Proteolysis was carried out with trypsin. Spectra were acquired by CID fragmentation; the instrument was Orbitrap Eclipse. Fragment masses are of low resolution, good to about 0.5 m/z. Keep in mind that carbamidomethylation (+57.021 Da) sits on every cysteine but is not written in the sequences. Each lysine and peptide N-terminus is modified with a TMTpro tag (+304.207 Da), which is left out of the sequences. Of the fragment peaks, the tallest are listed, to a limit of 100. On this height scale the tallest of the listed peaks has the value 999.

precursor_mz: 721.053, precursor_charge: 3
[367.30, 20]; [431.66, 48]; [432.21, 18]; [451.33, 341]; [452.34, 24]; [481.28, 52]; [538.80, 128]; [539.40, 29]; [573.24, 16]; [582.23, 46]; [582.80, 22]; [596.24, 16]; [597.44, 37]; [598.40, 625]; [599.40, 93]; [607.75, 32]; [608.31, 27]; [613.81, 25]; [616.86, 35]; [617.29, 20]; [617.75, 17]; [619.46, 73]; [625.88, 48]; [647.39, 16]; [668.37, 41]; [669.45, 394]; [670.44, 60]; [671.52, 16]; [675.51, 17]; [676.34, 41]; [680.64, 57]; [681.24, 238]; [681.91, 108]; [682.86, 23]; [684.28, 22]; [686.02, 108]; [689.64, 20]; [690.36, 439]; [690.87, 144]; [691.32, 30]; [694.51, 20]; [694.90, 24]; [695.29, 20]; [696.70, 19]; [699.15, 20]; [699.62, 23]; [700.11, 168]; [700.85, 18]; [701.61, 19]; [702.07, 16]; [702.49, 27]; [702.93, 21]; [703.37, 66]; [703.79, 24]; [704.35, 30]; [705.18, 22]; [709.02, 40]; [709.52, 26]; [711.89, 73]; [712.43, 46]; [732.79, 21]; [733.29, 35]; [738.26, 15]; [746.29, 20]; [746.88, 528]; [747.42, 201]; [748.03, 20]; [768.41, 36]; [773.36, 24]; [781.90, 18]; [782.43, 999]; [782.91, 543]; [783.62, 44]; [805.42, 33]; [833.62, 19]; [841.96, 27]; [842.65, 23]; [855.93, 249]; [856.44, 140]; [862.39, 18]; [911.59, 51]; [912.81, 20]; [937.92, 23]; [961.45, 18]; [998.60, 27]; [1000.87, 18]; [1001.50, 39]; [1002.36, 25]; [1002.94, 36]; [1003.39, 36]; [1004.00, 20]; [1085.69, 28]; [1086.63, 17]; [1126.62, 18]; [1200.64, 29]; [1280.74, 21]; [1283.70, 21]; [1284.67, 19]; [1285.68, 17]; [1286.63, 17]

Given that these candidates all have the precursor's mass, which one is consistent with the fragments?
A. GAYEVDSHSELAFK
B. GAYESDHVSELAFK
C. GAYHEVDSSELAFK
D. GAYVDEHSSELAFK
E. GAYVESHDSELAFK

The answer is C.

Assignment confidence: 0.99
Peak annotations: y1 +K (451.33), y2 +F (598.40), y3 +A (669.45), y5 +EL (911.59), y6 +S (998.60), y7 +S (1085.69), y8 +D (1200.64), b7^2+ (538.80), b9^2+ +SS (625.88), b10^2+ +E (690.36), b11^2+ +L (746.88), b10-H2O^2+ (681.24), y4 or b12^2+ (782.43), b13^2+ or y12-H2O^2+ (855.93), y1 iso1 (452.34), y2 iso1 (599.40), y3 iso1 (670.44), y7 iso1 (1086.63)